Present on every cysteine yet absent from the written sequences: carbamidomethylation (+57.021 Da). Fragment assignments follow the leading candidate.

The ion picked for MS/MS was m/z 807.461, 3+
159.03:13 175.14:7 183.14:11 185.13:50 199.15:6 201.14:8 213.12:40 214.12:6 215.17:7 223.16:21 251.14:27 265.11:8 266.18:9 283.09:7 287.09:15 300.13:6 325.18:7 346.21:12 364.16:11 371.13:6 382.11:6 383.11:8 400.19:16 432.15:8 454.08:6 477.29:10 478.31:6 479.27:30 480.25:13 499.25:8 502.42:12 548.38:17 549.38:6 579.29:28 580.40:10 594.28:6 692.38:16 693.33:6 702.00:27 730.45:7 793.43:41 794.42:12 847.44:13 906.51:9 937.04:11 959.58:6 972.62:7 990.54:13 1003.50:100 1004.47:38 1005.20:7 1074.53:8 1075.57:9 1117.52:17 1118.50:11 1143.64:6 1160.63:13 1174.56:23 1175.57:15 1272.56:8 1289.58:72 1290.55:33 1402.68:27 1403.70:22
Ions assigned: 283.09 (y2+ +QK(+8.01)), 382.11 (y3+ +V), 479.27 (y4+ +P), 594.28 (y5+ +D), 730.45 (y6+ +K(+8.01)), 990.54 (y8+ +FI), 1160.63 (y10+ +GI), 937.04 (y17++), 251.14 (b2+ +HL), 364.16 (b3+ +L), 477.29 (b4+ +L), 548.38 (b5+ +A), 847.44 (b8+ +PSD), 1074.53 (b11+ +VAG), 265.11 (y2-H2O+), 266.18 (y2-NH3+), 1143.64 (y10-NH3+), 346.21 (b3-H2O+), 223.16 (a2+), 159.03 (Imm-W), 480.25 (y4+ iso1), 549.38 (b5+ iso1)
Candidate sequences: {"HLLLAPSDVAGWGIFIK(+8.01)DPVQK(+8.01)": "99%"}
PTMs: a heavy SILAC label on K17 and a heavy SILAC label on K22
Formula: C102[13C]12H178N24[15N]4O29
Share of listed intensity explained: 26%
Bond coverage: 13 of 21
Protein match: Histone-lysine N-methyltransferase EZH2 (EZH2, Q15910)
Location: 613-634
Organism: Homo sapiens

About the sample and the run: The sample comes from Homo sapiens. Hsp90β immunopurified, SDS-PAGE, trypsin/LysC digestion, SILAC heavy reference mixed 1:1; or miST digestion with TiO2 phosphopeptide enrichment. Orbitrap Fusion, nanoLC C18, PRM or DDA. The measurements were made on Orbitrap Fusion. Low-resolution MS/MS; allow 0.5 m/z on fragment masses.